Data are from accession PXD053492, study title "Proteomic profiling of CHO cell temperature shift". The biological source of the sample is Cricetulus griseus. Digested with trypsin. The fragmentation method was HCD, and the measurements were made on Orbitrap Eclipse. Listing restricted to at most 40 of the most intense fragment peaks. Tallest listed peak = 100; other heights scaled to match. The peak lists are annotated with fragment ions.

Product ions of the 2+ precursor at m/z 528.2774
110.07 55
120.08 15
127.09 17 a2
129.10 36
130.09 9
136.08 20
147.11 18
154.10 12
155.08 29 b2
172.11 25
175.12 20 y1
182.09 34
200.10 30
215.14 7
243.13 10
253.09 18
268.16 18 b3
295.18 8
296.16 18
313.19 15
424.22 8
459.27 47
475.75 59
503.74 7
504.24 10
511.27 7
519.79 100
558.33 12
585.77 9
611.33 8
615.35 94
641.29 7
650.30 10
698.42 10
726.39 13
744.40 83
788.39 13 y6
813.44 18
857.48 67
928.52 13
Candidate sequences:
  GPLDLQEQR, probable
Modified residues: none
Formula: C44H74N14O16
Error: -0.4 ppm
Explained intensity: 10%
Cleavages seen: 3 of 8
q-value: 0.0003
From protein: Cullin-7 isoform X1 (Cul7, A0A9J7J2Q4)
Position in protein: 1563-1571
Measured neutral mass: 1054.540 Da